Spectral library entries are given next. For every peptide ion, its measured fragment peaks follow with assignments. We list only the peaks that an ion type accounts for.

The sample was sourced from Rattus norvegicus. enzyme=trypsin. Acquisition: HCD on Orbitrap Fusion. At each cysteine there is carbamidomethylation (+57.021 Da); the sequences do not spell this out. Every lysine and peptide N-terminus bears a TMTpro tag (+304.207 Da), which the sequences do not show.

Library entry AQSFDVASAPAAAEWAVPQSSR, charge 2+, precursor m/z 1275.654
158.092/7% [y1-NH3]
169.097/10% [internal AP]
175.119/15% [y1]
226.119/16% [internal PQ]
240.134/16% [internal APA]
305.214/26% [cleaved tag]
311.171/10% [internal APAA]
313.151/4% [internal PQS]
348.257/16% [a1]
349.183/5% [y3]
376.251/42% [b1]
400.183/5% [internal PQSS]
440.214/9% [internal PAAAE]
476.316/10% [a2]
504.310/33% [b2]
557.268/25% [y5-NH3]
563.347/8% [a3]
573.331/9% [b3-H2O]
574.294/100% [y5]
591.342/17% [b3]
673.363/11% [y6]
710.415/7% [a4]
738.412/7% [b4]
744.400/9% [y7]
836.406/5% [b5-NH3]
853.437/76% [b5]
930.479/36% [y8]
952.504/27% [b6]
1023.544/24% [b7]
1059.520/6% [y9]
1092.562/11% [b8-H2O]
1110.571/7% [b8]
1130.558/7% [y10]
1163.599/14% [b9-H2O]
1181.609/9% [b9]
1201.591/8% [y11]
1369.683/46% [y13]
1440.715/7% [y14]
1527.750/8% [y15]
1528.755/12% [y15 M+1]
1598.787/15% [y16]
1697.855/26% [y17]
How sure: firm

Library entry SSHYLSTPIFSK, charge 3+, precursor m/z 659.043
120.081/34% [immonium F]
136.076/100% [immonium Y]
183.149/69% [internal PI-CO]
199.108/18% [internal TP]
201.123/18% [internal LS]
211.144/23% [internal PI]
299.667/17% [b3-H2O++]
305.214/59% [cleaved tag]
308.672/97% [b3++]
390.204/43% [b4++]
392.246/20% [b1]
446.745/10% [b5++]
451.283/8% [a2]
451.320/78% [y1]
461.267/18% [b2-H2O]
479.279/47% [b2]
481.256/15% [b6-H2O++]
538.352/50% [y2]
588.343/21% [a3]
598.326/11% [b3-H2O]
616.337/91% [b3]
685.420/75% [y3]
751.405/9% [a4]
779.400/19% [b4]
798.503/14% [y4]
892.484/8% [b5]
895.555/17% [y5]
How sure: firm

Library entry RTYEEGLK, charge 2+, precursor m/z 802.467
305.214/58% [cleaved tag]
451.320/100% [y1]
461.315/68% [b1]
534.368/17% [a2]
545.337/13% [b2-NH3]
621.425/64% [y3]
697.433/12% [a3]
708.400/18% [b3-NH3]
725.427/13% [b3]
750.469/16% [y4]
793.956/46% [prec-NH3++]
826.474/22% [a4]
837.443/30% [b4-NH3]
854.469/83% [b4]
955.518/39% [a5]
966.486/30% [b5-NH3]
983.511/95% [b5]
1023.506/18% [b6-NH3]
1040.532/19% [b6]
1125.623/62% [a7]
1136.590/21% [b7-NH3]
1143.622/14% [y7]
1153.615/26% [b7]
How sure: firm

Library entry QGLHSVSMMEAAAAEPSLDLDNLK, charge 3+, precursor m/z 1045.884
167.081/10% [internal PS-H2O]
185.092/8% [internal PS]
201.123/7% [internal SL]
227.102/8% [internal EP]
305.214/16% [cleaved tag]
332.127/13% [internal MEA]
370.722/47% [b4++]
405.233/50% [b5-H2O++]
413.202/15% [internal PSLD]
414.238/46% [b5++]
433.273/10% [b1]
451.319/80% [y1]
454.767/44% [b6-H2O++]
463.772/20% [b6++]
490.294/17% [b2]
498.283/100% [b7-H2O++]
507.288/73% [b7++]
563.803/59% [b8-H2O++]
564.403/21% [y2]
572.809/28% [b8++]
575.383/13% [a3]
603.378/43% [b3]
638.328/25% [b9++]
661.419/6% [y3-NH3]
678.446/32% [y3]
702.850/66% [b10++]
712.443/11% [a4]
729.362/6% [b11-H2O++]
729.863/8% [b11-H2O++ M+1]
738.368/60% [b11++]
740.438/28% [b4]
773.887/23% [b12++]
793.473/15% [y4]
809.456/6% [b5-H2O]
827.469/10% [b5]
906.558/13% [y5]
908.525/12% [b6-H2O]
926.534/9% [b6]
995.557/7% [b7-H2O]
1013.566/6% [b7]
1021.586/10% [y6]
1318.751/16% [y9]
How sure: firm

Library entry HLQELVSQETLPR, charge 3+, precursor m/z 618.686
158.092/4% [y1-NH3]
175.119/11% [y1]
215.139/2% [internal TL]
216.098/7% [internal SQ]
221.640/11% [b1++]
225.123/3% [internal EL-H2O]
230.114/3% [internal QE-CO]
240.098/7% [internal QE-H2O]
242.150/8% [internal LQ]
243.134/3% [internal EL]
255.145/22% [y2-NH3]
258.108/9% [internal QE]
272.172/18% [y2]
278.182/5% [b2++]
305.214/11% [cleaved tag]
342.211/35% [b3++]
353.182/2% [internal LQE-H2O]
368.229/3% [y3-NH3]
371.192/7% [internal LQE]
385.255/5% [y3]
398.218/4% [b4-NH3++]
406.733/46% [b4++]
414.278/27% [a1]
442.273/100% [b1]
446.188/2% [internal SQET]
463.275/6% [b5++]
486.303/20% [y4]
527.362/7% [a2]
555.357/44% [b2]
615.346/10% [y5]
683.416/6% [b3]
726.377/5% [y6-NH3]
743.405/8% [y6]
812.458/6% [b4]
830.437/38% [y7]
929.505/17% [y8]
1042.589/6% [y9]
1171.632/4% [y10]
How sure: firm

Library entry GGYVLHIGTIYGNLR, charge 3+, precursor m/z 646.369
136.076/12% [immonium Y]
158.092/7% [y1-NH3]
175.119/20% [y1]
223.155/26% [internal LH-CO]
251.150/18% [internal LH]
271.176/6% [y2-NH3]
285.156/4% [internal GNL]
288.203/4% [y2]
305.214/8% [cleaved tag]
335.135/6% [internal YGN]
362.236/7% [b1]
385.219/4% [y3-NH3]
419.257/17% [b2]
459.267/6% [y4]
466.270/9% [b6++]
554.326/14% [a3]
582.320/70% [b3]
605.303/5% [y5-NH3]
622.331/12% [y5]
653.394/18% [a4]
681.389/100% [b4]
735.417/6% [y6]
766.477/6% [a5]
794.473/80% [b5]
836.462/9% [y7]
875.472/6% [y8-H2O]
876.463/4% [y8-NH3]
893.483/67% [y8]
1006.567/37% [y9]
1143.626/11% [y10]
How sure: firm